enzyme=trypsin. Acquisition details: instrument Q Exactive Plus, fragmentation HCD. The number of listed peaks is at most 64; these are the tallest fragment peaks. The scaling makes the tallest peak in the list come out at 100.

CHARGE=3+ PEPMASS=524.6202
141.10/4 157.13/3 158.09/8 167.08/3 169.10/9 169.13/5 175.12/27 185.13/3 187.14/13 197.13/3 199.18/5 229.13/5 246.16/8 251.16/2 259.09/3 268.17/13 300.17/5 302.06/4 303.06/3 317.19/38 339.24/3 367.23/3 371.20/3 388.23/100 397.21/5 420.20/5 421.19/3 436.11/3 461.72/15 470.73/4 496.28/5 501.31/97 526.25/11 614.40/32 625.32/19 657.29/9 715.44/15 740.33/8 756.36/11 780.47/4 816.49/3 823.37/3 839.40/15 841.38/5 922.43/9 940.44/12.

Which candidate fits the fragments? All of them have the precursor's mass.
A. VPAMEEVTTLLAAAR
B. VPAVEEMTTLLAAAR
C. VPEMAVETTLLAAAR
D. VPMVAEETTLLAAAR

VPAVEEMTTLLAAAR, candidate B. b and y ions matched: 13 for A, 15 for B, 11 for C and 11 for D.

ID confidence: high
Peak annotations: 141.10 int. PA-28, 157.13 int. LA-28, 158.09 y1-17, 169.10 int. PA, 169.13 a2, 175.12 y1, 185.13 int. LA, 197.13 b2, 229.13 y2-17, 246.16 y2, 251.16 y5(2+), 259.09 int. EE, 268.17 b3, 300.17 y3-17, 317.19 y3, 339.24 a4, 367.23 b4, 371.20 y4-17, 388.23 y4, 397.21 int. PAVE, 496.28 b5, 501.31 y5, 526.25 int. PAVEE, 614.40 y6, 625.32 b6, 657.29 int. PAVEEM, 715.44 y7, 756.36 b7, 816.49 y8, 839.40 b8-18, 940.44 b9-18